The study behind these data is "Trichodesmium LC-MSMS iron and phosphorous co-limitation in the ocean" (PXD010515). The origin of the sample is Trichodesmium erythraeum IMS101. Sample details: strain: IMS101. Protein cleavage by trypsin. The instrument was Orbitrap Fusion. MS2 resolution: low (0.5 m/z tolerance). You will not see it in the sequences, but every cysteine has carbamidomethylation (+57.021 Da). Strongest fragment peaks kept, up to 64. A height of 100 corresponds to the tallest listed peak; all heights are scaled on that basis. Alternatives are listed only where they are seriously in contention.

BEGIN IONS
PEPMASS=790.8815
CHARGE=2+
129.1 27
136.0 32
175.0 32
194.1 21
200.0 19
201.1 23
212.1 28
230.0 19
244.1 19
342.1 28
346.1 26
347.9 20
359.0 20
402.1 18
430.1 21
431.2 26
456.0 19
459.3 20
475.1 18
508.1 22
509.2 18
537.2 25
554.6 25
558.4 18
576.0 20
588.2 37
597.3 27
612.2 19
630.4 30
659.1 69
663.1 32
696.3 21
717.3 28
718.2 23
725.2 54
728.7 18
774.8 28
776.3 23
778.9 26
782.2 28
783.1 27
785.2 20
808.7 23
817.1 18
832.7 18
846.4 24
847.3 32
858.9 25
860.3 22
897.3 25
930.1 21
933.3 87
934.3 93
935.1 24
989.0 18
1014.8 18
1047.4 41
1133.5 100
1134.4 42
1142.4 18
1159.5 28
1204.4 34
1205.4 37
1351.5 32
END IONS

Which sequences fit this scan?
- QTFASISEELENGR, 99%

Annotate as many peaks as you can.
175.0 y1 | 212.1 b2-H2O | 230.0 b2 | 346.1 y3 | 359.0 b3-H2O | 430.1 b4-H2O | 431.2 b4-NH3 | 475.1 y4 | 588.2 y5 | 717.3 y6 | 846.4 y7 or b8-H2O | 847.3 b8-NH3 | 933.3 y8 | 1133.5 y10 | 1134.4 y10 isotope | 1204.4 y11 | 1351.5 y12

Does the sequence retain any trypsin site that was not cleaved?
There are none.